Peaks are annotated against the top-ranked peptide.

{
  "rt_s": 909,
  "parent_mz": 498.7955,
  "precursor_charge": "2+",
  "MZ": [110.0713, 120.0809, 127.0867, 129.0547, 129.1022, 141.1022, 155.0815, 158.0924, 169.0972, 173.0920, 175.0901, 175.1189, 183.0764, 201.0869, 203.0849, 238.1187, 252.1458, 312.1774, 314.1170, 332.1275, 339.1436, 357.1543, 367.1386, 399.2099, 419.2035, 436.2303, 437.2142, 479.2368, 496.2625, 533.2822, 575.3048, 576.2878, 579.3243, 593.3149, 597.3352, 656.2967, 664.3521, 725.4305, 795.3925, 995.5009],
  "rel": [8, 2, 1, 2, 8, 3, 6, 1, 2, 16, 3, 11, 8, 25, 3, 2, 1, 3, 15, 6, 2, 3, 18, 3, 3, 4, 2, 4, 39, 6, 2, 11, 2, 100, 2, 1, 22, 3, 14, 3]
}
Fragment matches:
597.34	y5
725.43	y6 +K
173.09	b2 +AT
129.10	y1-H2O
579.32	y5-H2O
155.08	b2-H2O
110.07	imm H
What it could be:
  ATVKLEHAK: highly likely
PTMs: none
Chemical formula: C44H77N13O13
Calculated mass: 995.5764 Da
Mass error: +0.1 ppm
Explained intensity: 12%
Cleavages seen: 3 of 8
Species: Homo sapiens
Observed mass: 995.576 Da
Order not shown by the fragments: A1-T2, L5-K9
Looks chimeric with: EAMAPPSHR, 2+, precursor 498.24. Ions: y1 175.12, b2 201.09, y2 312.18, b3 332.13, y3 399.21, y4 496.26, y5 593.31, y6 664.35, y7 795.39

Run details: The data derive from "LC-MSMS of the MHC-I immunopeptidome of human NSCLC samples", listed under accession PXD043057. Species sampled: Homo sapiens. Conditions of this sample: material: lung tumor tissue; clinical group: non-small cell lung carcinoma; extract: MHC class I immunoprecipitation (W6/32), eluted peptides. Note that the peptides were measured with no protease digestion. Instrument: orbitrap.